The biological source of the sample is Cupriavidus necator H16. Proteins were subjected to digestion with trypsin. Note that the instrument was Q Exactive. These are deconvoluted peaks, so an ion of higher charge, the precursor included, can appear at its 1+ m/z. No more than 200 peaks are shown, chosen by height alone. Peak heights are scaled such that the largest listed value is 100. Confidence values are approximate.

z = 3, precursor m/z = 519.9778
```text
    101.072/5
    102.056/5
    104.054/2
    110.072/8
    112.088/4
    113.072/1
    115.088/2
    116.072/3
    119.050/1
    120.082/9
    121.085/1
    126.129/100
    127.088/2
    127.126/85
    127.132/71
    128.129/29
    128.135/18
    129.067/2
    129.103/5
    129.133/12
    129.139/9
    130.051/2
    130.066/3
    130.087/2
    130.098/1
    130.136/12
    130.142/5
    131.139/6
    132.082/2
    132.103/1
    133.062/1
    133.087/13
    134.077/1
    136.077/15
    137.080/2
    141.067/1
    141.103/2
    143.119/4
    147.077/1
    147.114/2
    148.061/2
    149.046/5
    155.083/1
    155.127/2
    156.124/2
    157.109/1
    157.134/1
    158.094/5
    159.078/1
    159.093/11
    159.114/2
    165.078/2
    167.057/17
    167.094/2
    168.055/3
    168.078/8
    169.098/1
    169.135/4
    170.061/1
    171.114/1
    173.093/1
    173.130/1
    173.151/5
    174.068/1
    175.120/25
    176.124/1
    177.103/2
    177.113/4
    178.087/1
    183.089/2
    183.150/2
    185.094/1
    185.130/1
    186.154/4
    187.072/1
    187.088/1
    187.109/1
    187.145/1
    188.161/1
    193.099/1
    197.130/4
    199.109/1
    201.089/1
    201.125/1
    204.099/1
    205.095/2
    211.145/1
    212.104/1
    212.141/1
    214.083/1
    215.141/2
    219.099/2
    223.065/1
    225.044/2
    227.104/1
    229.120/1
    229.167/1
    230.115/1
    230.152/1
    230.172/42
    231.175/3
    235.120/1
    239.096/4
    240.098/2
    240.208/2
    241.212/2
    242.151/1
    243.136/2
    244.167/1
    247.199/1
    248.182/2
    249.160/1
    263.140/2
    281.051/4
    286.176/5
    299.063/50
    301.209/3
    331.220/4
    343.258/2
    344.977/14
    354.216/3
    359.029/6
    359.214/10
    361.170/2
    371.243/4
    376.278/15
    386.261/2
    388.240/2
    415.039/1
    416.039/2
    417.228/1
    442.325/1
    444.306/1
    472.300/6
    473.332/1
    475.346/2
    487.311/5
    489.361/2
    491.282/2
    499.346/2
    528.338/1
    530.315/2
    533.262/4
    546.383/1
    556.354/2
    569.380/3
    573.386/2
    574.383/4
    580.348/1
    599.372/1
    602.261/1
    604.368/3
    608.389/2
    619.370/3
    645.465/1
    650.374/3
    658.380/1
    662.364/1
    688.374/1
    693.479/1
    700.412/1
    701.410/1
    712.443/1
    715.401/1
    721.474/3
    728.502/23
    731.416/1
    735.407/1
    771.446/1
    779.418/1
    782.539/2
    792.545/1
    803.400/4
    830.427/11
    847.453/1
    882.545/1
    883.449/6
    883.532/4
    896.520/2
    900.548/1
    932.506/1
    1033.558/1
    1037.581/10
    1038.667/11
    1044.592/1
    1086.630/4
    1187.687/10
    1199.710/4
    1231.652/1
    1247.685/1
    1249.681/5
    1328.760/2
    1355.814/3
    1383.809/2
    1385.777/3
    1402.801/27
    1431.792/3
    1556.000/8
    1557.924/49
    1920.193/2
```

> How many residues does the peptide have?
Peptide length = 9 residues.

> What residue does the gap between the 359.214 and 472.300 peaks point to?
Here the gap is 113.086, a match for leucine or isoleucine (L/I) with its residue mass of 113.084.

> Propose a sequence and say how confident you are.
[+229.1629]-EIWGDK[+229.1629]PVR
Conf.: very likely

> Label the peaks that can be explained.
102.056 -> immonium E, 112.088 -> immonium R-17, 126.129 -> reporter ion, 127.126 -> reporter ion, 127.132 -> reporter ion, 128.129 -> reporter ion, 128.135 -> reporter ion, 129.133 -> reporter ion, 129.139 -> reporter ion, 130.136 -> reporter ion, 130.142 -> reporter ion, 131.139 -> reporter ion, 157.109 -> y1-18, 158.094 -> y1-17, 159.093 -> immonium W, 175.120 -> y1, 176.124 -> y1 iso1, 230.172 -> whole tag, 231.175 -> whole tag iso1, 331.220 -> a1, 354.216 -> y3-17, 359.214 -> b1, 371.243 -> y3, 444.306 -> a2, 472.300 -> b2, 530.315 -> internal GDK[+229.1629], 658.380 -> b3, 715.401 -> b4, 728.502 -> y4, 830.427 -> b5, 882.545 -> y6-18, 883.532 -> y6-17, 900.548 -> y6, 1086.630 -> y7, 1187.687 -> b6, 1199.710 -> y8, 1355.814 -> a8, 1383.809 -> b8, 1557.924 -> parent

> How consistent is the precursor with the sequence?
The mass error is +2.3 ppm, as the calculated m/z is 519.9766.